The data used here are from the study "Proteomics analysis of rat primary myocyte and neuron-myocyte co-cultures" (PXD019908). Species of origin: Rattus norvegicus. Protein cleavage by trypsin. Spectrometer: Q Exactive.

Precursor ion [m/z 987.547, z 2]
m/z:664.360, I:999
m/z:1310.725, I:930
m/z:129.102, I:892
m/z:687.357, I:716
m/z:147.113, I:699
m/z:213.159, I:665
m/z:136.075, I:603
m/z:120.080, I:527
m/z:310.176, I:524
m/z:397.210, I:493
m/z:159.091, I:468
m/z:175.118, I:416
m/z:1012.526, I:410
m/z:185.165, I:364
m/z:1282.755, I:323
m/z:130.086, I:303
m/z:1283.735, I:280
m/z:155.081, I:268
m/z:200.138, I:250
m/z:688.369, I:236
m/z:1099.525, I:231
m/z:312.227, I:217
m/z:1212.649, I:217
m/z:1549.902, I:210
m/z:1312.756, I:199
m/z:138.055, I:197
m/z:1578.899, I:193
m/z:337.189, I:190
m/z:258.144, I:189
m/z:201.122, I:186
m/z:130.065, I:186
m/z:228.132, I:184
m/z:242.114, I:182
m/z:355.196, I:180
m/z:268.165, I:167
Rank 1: VLVFPRPVC[+57.0215]LEPGLSYK (probable, 90%)
Mods: carbamidomethylation on C9
Matched intensity: 62%
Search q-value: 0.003
Organism: Rattus norvegicus
Neutral mass: 1973.079 Da
Order not fixed by the main ion series: V1-L2, F4-E11, P12-L14
Ions assigned: 120.080: imm(F), 129.102: y1-H2O+, 130.086: y1-NH3+, 136.075: imm(Y), 147.113: y1+, 155.081: internal PG, 185.165: a2+, 201.122: internal LS, 213.159: b2+, 258.144: internal GLS, 268.165: internal PGL, 310.176: y2+, 312.227: b3+, 355.196: internal PGLS, 397.210: y3+, 664.360: y6+, 1310.725: b11+